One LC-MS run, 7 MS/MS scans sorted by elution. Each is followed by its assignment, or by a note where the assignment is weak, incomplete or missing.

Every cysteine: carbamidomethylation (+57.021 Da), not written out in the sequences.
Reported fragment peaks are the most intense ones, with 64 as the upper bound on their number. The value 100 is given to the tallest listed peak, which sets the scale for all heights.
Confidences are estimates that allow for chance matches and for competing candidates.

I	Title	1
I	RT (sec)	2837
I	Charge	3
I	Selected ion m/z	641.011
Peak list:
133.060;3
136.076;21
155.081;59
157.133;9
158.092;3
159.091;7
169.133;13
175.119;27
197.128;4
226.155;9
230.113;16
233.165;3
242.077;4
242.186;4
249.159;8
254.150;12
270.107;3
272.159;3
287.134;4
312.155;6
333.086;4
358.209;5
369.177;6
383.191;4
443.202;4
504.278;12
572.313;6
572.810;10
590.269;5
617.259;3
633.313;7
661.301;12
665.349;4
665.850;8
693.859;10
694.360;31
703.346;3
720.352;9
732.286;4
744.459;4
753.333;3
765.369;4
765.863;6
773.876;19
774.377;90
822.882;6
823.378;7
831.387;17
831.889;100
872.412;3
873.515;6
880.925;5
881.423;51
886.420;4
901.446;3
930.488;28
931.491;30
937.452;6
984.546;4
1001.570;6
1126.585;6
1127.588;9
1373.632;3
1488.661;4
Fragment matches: none made
Potential peptides: not identified

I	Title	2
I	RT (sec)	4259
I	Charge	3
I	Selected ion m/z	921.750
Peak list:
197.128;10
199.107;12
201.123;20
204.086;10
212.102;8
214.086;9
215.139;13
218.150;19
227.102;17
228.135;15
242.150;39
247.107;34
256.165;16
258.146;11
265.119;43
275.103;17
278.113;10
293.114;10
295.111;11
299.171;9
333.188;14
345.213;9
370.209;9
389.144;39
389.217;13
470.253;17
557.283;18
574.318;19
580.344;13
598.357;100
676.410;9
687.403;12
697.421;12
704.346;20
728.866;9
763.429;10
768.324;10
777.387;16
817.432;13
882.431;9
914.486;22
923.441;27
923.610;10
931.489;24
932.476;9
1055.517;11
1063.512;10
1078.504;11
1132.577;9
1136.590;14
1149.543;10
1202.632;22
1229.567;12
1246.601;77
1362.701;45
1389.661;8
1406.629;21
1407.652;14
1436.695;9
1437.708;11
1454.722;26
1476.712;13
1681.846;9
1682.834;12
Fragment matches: none made
Potential peptides: unassigned

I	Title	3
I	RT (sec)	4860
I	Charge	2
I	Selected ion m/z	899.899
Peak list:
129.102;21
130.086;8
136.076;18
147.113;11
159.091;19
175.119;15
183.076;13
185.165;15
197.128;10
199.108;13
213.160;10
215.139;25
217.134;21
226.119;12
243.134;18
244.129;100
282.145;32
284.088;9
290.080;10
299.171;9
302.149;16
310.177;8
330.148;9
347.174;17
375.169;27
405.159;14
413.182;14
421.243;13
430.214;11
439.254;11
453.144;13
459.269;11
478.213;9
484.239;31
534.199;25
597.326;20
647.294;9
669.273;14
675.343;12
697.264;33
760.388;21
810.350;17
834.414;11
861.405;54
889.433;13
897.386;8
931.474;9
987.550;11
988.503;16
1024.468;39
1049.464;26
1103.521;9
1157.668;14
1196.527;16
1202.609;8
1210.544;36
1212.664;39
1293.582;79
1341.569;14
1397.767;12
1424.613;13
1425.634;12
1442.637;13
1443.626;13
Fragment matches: none made
Potential peptides: unassigned

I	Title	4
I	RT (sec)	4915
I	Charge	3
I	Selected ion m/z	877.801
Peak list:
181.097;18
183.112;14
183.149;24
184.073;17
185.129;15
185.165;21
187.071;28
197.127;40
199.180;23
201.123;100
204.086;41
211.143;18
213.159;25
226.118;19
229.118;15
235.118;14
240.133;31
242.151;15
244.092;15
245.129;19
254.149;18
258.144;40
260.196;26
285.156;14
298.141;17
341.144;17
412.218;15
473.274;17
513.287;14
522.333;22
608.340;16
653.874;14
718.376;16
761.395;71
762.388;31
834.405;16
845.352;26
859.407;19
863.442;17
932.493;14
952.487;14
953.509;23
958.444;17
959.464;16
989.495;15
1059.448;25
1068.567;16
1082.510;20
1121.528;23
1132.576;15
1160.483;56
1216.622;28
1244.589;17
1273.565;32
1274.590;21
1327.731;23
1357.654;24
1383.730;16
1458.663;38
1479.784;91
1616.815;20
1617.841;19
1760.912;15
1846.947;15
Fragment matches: 260.196 = y2; 522.333 = y4; 1068.567 = y9; 1479.784 = y13; 201.123 = b2; 258.144 = b3; 183.112 = b2-H2O; 240.133 = b3-H2O; 244.092 = GEG internal; 254.149 = GPV internal; 285.156 = GNI internal; 341.144 = GEGP internal; 412.218 = PSQV internal; 473.274 = PVIY internal
Potential peptides:
* SIGEGPVIYVHPSQVDFGNIYVLK: likely

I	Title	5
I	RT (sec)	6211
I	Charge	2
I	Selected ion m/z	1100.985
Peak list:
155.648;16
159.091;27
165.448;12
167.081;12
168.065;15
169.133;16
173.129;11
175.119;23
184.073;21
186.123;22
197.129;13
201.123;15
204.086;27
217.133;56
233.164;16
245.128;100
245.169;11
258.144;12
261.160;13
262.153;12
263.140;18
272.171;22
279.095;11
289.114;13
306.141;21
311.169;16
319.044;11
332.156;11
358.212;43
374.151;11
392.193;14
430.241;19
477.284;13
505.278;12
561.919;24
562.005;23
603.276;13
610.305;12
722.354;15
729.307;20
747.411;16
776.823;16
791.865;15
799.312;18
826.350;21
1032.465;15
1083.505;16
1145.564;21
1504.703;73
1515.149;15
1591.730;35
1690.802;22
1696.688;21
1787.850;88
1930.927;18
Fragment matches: none made
Potential peptides: no peptide assigned

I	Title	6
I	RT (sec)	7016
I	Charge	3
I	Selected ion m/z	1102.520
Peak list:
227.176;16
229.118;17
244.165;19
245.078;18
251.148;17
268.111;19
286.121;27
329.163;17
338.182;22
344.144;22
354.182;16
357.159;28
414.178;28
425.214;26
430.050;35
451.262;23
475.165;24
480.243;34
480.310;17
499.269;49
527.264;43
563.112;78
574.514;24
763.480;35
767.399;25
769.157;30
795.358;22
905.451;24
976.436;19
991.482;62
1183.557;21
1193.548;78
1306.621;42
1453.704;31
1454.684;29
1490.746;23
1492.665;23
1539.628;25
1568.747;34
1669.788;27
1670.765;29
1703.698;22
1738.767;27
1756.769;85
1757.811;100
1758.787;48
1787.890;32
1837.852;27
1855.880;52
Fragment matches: none made
Potential peptides: unidentified
Several fragments fit a peptide of similar m/z: GPMAGILAYTEDEVVSTDFLSDSHSSIFDAK (3+), giving 286.121 = b3; 357.159 = b4; 414.178 = b5; 480.243 = y4; 527.264 = b6; 767.399 = y7; 991.482 = y9; 1193.548 = y11; 1306.621 = y12; 1453.704 = y13; 1855.880 = y17

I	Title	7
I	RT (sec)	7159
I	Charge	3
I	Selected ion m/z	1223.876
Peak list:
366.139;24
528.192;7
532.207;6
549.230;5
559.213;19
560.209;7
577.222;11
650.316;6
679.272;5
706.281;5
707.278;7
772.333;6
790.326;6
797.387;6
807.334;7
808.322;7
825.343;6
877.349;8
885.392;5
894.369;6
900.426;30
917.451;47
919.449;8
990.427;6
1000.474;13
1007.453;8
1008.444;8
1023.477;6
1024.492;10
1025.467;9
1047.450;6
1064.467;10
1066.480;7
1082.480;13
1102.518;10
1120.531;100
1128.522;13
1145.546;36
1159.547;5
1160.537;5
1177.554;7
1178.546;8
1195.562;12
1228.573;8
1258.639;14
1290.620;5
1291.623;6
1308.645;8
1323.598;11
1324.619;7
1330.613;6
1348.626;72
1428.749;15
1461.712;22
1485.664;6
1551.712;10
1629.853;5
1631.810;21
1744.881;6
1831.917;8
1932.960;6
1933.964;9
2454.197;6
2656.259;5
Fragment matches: none made
Potential peptides: unidentified

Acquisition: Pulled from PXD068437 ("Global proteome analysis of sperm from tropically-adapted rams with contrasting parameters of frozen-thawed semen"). Source organism: Ovis aries. The sample: strain: hair sheep. The protease here was trypsin. For these measurements the instrument was Q Exactive Plus.